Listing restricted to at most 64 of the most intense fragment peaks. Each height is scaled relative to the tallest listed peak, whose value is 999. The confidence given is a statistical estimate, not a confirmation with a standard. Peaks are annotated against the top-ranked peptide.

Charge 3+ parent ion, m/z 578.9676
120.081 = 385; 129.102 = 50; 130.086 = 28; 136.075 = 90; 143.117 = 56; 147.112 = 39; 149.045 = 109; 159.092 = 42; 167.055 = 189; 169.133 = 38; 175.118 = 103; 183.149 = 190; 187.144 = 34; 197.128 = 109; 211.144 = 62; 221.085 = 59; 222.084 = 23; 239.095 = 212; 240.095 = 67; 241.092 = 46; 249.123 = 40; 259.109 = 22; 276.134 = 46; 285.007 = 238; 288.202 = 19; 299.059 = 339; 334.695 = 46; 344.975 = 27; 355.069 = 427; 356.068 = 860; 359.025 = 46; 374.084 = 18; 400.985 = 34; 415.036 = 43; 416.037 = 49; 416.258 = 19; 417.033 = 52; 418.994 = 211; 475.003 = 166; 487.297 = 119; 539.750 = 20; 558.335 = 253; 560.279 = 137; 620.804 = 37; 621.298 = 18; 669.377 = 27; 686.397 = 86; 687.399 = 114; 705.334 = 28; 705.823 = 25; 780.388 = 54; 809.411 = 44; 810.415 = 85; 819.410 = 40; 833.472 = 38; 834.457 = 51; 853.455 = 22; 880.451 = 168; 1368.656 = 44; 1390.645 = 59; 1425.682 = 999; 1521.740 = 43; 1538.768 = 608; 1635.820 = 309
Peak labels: y1 +R at 175.12, y2 +L at 288.20, y3 +Q at 416.26, y4 +A at 487.30, y5 +A at 558.34, y6 +Q at 686.40, y11(2+) at 620.80, y12 +Q at 1368.66, y13 +G at 1425.68, y14 +I at 1538.77, y15 +P at 1635.82, b2 +VP at 197.13, y14-NH3 at 1521.74, y15-H2O(2+) at 809.41, a2 at 169.13, int(PI-CO) at 183.15, int(PI) at 211.14, int(FQ) at 276.13, immonium F at 120.08
Leading candidate: VPIGQGQEAFQAAQLR with a sodium ion in place of a proton (+21.982 Da) (unlocalised) (0.90)

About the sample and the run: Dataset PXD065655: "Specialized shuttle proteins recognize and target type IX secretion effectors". Species: Flavobacterium johnsoniae. Recorded for this sample: strain: CJ1827 (streptomycin-resistant derivative of ATCC 17061); material: cell lysate; medium: Casitone Yeast Extract (CYE); extract: anti-GFP co-immunoprecipitation after DSSO cross-linking. Digestion was done with trypsin. Mass spectrometer used: Q Exactive Plus. Processing: isotope clusters collapsed and converted to charge 1; other peaks left as measured.